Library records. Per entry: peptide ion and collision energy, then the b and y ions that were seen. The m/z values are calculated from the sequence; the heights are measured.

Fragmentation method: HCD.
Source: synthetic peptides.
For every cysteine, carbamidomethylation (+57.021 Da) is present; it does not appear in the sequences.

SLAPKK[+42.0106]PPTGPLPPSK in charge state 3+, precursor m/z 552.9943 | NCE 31
147.11 16 y1
201.12 92 b2
272.16 27 b3
319.70 4 y6 2+
331.20 7 y3
382.74 4 b7 2+
428.25 100 y4
495.78 6 y10 2+
638.39 26 y6
644.88 7 y12 2+
667.41 17 b6
693.41 52 y13 2+
695.41 49 y7
728.93 31 y14 2+
893.51 14 y9
990.56 51 y10
1160.67 7 y11

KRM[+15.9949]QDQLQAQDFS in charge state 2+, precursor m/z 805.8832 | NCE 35
253.12 48 y2
285.20 11 b2
368.15 5 y3
402.20 23 b6 2+
458.74 32 b7 2+
496.20 12 y4
522.77 51 b8 2+
558.28 50 b9 2+
560.30 13 b4
622.31 25 b10 2+
675.32 67 b5
679.83 100 b11 2+
695.30 5 y6
753.36 6 b12 2+
803.38 43 b6
916.47 50 b7
1044.53 46 b8
1115.56 29 b9
1243.62 4 b10
1358.65 9 b11

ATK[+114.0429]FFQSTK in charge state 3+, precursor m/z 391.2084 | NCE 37
147.11 85 y1
173.09 21 b2
248.16 55 y2
281.65 3 b4 2+
335.19 100 y3
415.23 15 b3
463.25 36 y4
500.27 4 y7 2+
562.30 6 b4
610.32 53 y5
757.39 41 y6

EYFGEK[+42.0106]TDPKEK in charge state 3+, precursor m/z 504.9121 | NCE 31
147.11 10 y1
251.16 51 y4 2+
276.16 11 y2
293.11 8 b2
359.19 2 y6 2+
404.25 7 y3
444.25 37 y7 2+
501.30 100 y4
508.77 11 y8 2+
537.28 83 y9 2+
555.24 5 b9 2+
610.81 52 y10 2+
616.33 15 y5
692.34 2 y11 2+
717.38 38 y6
887.48 20 y7
1016.53 3 y8
1073.55 7 y9

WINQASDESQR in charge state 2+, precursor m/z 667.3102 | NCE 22
175.12 4 y1
300.17 46 b2
303.18 3 y2
390.21 10 y3
414.21 13 b3
460.71 1 y8 2+
517.73 33 y9 2+
519.25 8 y4
542.27 14 b4
574.27 5 y10 2+
613.31 20 b5
634.28 12 y5
700.34 3 b6
721.31 46 y6
792.35 39 y7
815.37 4 b7
920.41 18 y8
944.41 3 b8
1034.45 100 y9
1147.53 5 y10
1159.50 4 b10

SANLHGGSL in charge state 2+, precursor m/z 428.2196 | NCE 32
110.07 53 imm. H
132.10 37 y1
159.08 70 b2
219.13 16 y2
470.24 100 y5
523.26 11 b5
583.32 24 y6
637.31 19 b7
697.36 71 y7
724.34 26 b8
768.40 17 y8

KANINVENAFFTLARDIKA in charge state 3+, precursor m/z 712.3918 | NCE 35
200.14 29 b2
218.15 82 y2
314.18 11 b3
331.23 36 y3
385.21 18 b7 2+
427.27 18 b4
442.24 29 b8 2+
477.75 29 b9 2+
517.80 18 y9 2+
541.31 32 b5
551.29 14 b10 2+
591.34 11 y10 2+
640.38 50 b6
673.40 43 y6
767.41 11 b14 2+
769.42 43 b7
786.48 36 y7
845.46 7 b15 2+
854.95 11 y15 2+
883.46 46 b8
887.53 100 y8
902.97 57 b16 2+
911.50 14 y16 2+
954.50 64 b9
959.51 14 b17 2+
968.52 14 y17 2+
1004.04 14 y18 2+
1034.60 79 y9
1101.57 18 b10
1181.67 32 y10

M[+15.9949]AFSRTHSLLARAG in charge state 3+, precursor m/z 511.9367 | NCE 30
147.08 1 y2
219.08 12 b2
355.67 3 b6 2+
366.15 5 b3
374.21 13 y4
412.74 3 y8 2+
424.20 14 b7 2+
463.26 4 y9 2+
467.71 15 b8 2+
487.30 33 y5
524.26 6 b9 2+
541.31 4 y10 2+
580.80 2 b10 2+
584.83 40 y11 2+
600.38 24 y6
609.28 2 b5
658.37 100 y12 2+
687.41 36 y7
693.88 44 y13 2+
710.33 4 b6
824.47 1 y8
847.39 3 b7

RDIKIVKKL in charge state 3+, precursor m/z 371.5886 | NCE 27
132.10 8 y1
244.18 3 y4 2+
257.16 3 b4 2+
260.20 25 y2
272.14 100 b2
300.73 9 y5 2+
313.70 14 b5 2+
363.24 3 b6 2+
364.77 15 y6 2+
385.22 25 b3
388.29 19 y3
421.32 21 y7 2+
427.28 11 b7 2+
487.36 28 y4
491.33 11 b8 2+
513.31 47 b4
600.44 24 y5
626.40 6 b5
725.47 12 b6
728.54 7 y6
853.56 6 b7

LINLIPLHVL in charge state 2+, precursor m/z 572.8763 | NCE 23
227.18 28 b2
341.22 35 b3
368.23 5 y3
454.30 43 b4
457.79 1 b8 2+
459.79 6 y8 2+
481.31 1 y4
507.33 2 b9 2+
516.33 3 y9 2+
567.39 22 b5
578.37 100 y5
691.45 35 y6
804.53 12 y7
914.58 1 b8
918.58 64 y8
1031.66 2 y9

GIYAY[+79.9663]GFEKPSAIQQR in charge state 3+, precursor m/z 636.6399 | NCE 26
171.11 10 b2
175.12 1 y1
334.18 8 b3
400.22 8 y7 2+
405.21 3 b4
431.24 3 y3
464.27 4 y8 2+
528.79 1 y9 2+
544.32 2 y4
602.33 2 y10 2+
615.36 1 y5
630.84 14 y11 2+
702.39 2 y6
752.35 35 y12 2+
787.87 60 y13 2+
799.44 17 y7
869.40 100 y14 2+
927.54 3 y8
981.38 1 b8

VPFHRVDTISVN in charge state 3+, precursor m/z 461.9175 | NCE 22
133.06 100 y1
197.13 1 b2
232.13 5 y2
426.23 2 b7 2+
476.75 6 b8 2+
533.29 17 y5
576.81 80 b10 2+
626.35 28 b11 2+
1152.62 2 b10

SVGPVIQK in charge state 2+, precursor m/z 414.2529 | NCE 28
147.11 3 y1
187.11 22 b2
244.13 3 b3
275.17 11 y2
292.69 9 y5 2+
321.20 6 y6 2+
388.26 13 y3
487.32 7 y4
584.38 11 y5
641.40 100 y6